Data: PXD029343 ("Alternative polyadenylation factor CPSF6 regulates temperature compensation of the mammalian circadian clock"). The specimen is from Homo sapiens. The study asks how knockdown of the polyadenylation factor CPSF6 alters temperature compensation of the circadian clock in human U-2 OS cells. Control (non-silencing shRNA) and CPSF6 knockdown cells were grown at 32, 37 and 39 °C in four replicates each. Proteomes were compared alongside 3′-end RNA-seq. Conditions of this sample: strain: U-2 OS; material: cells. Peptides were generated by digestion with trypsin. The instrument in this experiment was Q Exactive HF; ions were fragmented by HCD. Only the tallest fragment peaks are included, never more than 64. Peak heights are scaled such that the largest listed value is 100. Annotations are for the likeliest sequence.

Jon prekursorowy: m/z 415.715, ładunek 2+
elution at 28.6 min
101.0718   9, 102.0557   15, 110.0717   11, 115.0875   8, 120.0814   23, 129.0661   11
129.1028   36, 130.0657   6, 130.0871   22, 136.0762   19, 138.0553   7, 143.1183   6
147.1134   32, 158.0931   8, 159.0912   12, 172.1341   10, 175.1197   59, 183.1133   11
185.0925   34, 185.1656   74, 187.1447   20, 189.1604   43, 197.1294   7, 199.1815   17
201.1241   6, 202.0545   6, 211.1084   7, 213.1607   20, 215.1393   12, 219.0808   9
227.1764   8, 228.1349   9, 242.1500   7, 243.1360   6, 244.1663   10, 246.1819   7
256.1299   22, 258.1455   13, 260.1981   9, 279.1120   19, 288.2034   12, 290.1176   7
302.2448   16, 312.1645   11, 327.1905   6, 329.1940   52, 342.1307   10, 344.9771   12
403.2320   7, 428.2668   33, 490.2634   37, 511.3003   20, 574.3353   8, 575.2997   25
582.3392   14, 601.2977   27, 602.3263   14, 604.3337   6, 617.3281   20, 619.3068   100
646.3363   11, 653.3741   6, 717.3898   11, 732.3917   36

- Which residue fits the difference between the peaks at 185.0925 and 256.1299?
  The spacing comes out at 71.0374. That corresponds to alanine (A), residue mass 71.0371.

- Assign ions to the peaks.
  175.12 [y1 +R] | 329.19 [y3 +PG] | 428.27 [y4 +V] | 575.30 [y5 +M[Oxidation]] | 646.34 [y6 +A] | 185.09 [b2 +[Acetyl]-AA] | 256.13 [b3 +A] | 158.09 [y1-NH3] | 312.16 [y3-NH3] | 511.30 [y5-CH4SO] | 582.34 [y6-CH4SO] | 653.37 [y7-CH4SO] | 228.13 [a3] | 290.12 [AAM[Oxidation] internal]

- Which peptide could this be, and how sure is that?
  - [Acetyl]-AAAM[Oxidation]VPGR	high

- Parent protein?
  5-hydroxymethyl-dUMP N-hydrolase (DNPH1, O43598), residues 2 to 9.

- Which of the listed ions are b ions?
  b2 and b3.

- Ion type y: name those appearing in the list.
  y1, y3, y4, y5 and y6.